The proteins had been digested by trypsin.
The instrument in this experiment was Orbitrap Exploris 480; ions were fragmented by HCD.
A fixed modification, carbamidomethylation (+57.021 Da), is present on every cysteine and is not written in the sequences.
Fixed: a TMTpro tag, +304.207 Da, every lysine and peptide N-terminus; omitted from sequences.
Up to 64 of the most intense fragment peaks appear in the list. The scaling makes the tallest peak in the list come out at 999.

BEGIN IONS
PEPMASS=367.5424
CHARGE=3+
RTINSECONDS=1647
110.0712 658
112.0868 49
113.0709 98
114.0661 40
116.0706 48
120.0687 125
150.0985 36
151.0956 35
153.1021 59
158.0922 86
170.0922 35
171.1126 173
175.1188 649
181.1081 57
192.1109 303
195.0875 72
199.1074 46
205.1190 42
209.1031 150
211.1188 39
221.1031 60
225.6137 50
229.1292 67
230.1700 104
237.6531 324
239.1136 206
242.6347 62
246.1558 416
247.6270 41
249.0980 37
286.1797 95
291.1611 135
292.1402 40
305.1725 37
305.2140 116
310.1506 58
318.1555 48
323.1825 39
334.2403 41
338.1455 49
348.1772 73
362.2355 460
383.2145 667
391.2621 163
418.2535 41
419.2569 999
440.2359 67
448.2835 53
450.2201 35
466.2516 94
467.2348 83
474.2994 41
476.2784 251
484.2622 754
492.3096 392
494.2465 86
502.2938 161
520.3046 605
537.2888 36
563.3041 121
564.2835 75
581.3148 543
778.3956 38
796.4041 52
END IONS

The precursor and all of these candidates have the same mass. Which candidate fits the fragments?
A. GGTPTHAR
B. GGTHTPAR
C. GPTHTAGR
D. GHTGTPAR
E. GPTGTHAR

Choose A, GGTPTHAR.

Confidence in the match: secure
Explained peaks: [(110.0712, "imm(H)"), (112.0868, "imm(R-17)"), (158.0922, "y1-17"), (171.1126, "internal-TP-28"), (175.1188, "y1"), (181.1081, "internal-HA-28"), (192.1109, "y3^2"), (199.1074, "internal-TP"), (209.1031, "internal-HA"), (211.1188, "internal-TH-28"), (221.1031, "internal-TH-18"), (229.1292, "y2-17"), (239.1136, "internal-TH"), (242.6347, "y4^2"), (246.1558, "y2"), (291.1611, "y5^2"), (292.1402, "internal-THA-18"), (305.2140, "tag ion"), (310.1506, "internal-THA"), (334.2403, "a1"), (362.2355, "b1"), (383.2145, "y3"), (391.2621, "a2"), (419.2569, "b2"), (466.2516, "y4-18"), (467.2348, "y4-17"), (484.2622, "y4"), (492.3096, "a3"), (502.2938, "b3-18"), (520.3046, "b3"), (563.3041, "y5-18"), (564.2835, "y5-17"), (581.3148, "y5")]